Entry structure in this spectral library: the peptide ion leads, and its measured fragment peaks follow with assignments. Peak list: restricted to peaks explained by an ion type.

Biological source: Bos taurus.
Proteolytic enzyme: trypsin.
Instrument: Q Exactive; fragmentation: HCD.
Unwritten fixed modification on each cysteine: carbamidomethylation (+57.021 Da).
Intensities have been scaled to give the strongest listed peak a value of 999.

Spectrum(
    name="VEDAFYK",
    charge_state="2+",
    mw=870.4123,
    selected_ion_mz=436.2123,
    peaks={147.11: (999, "y1"), 201.12: (941, "a2"), 229.12: (264, "b2"), 310.18: (458, "y2"), 316.11: (122, "int. EDA"), 334.14: (216, "int. DAF"), 457.25: (206, "y3"), 528.28: (272, "y4"), 643.31: (810, "y5"), 754.34: (152, "y6-H2O"), 772.35: (716, "y6")}
)
Estimated probability: 99%

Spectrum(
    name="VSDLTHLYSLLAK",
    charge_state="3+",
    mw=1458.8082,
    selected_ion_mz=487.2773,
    peaks={147.11: (336, "y1"), 159.11: (280, "a2"), 187.11: (239, "b2"), 200.14: (67, "y2-H2O"), 201.12: (230, "y2-NH3"), 218.15: (345, "y2"), 239.12: (93, "int. TH"), 251.15: (68, "int. HL"), 331.23: (104, "y3"), 472.78: (333, "y8++"), 523.30: (157, "y9++"), 531.35: (112, "y5"), 579.84: (158, "y10++"), 637.36: (265, "y11++"), 671.87: (115, "y12-H2O++"), 680.88: (999, "y12++"), 694.41: (350, "y6"), 807.50: (367, "y7"), 944.56: (279, "y8"), 1045.60: (157, "y9")}
)
Estimated probability: 99%

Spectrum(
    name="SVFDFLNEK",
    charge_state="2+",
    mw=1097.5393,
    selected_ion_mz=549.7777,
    peaks={147.11: (255, "y1"), 159.11: (999, "a2"), 187.11: (228, "b2"), 243.14: (135, "y4-H2O++"), 390.20: (141, "y3"), 650.35: (285, "y5"), 765.39: (176, "y6"), 912.45: (641, "y7")}
)
Estimated probability: 99%

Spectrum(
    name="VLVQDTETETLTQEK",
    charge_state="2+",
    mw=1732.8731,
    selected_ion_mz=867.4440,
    peaks={147.11: (67, "y1"), 185.16: (497, "a2"), 200.14: (33, "int. VQ-CO"), 213.16: (999, "b2"), 228.13: (311, "int. VQ"), 230.11: (26, "int. TQ"), 244.09: (97, "int. QD"), 258.14: (65, "y2-H2O"), 276.16: (52, "y2"), 312.23: (185, "b3"), 327.13: (27, "int. QDT-H2O"), 341.22: (62, "int. LVQ"), 343.16: (157, "int. VQD"), 345.14: (36, "int. QDT"), 386.20: (58, "y3-H2O"), 387.19: (61, "y3-NH3"), 404.21: (100, "y3"), 440.29: (36, "b4"), 456.25: (28, "int. LVQD"), 505.26: (246, "y4"), 555.32: (66, "b5"), 618.35: (153, "y5"), 702.82: (161, "y12-H2O++"), 711.84: (45, "y12++"), 719.39: (210, "y6"), 752.36: (49, "y13-H2O++"), 752.87: (67, "y13-H2O++ iso1"), 761.36: (45, "y13++"), 761.86: (53, "y13++ iso1"), 848.43: (166, "y7"), 949.48: (323, "y8"), 1078.53: (251, "y9"), 1098.52: (41, "b10-H2O"), 1179.57: (287, "y10"), 1276.59: (110, "y11-H2O"), 1294.60: (647, "y11"), 1404.64: (55, "y12-H2O"), 1405.63: (199, "y12-NH3"), 1422.66: (344, "y12"), 1521.74: (158, "y13")}
)
Estimated probability: 99%

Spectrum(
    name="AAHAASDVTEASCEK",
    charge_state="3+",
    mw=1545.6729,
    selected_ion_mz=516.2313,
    peaks={147.11: (270, "y1"), 276.15: (206, "y2"), 280.14: (322, "b3"), 351.18: (177, "b4"), 412.70: (186, "b9++"), 422.21: (183, "b5"), 436.19: (334, "y3"), 491.24: (252, "b6-H2O"), 509.24: (151, "b6"), 523.22: (713, "y4"), 594.26: (934, "y5"), 606.27: (172, "b7-H2O"), 624.27: (999, "b7"), 705.30: (202, "y6-H2O"), 723.31: (711, "y6"), 824.35: (523, "y7")}
)
Estimated probability: 99%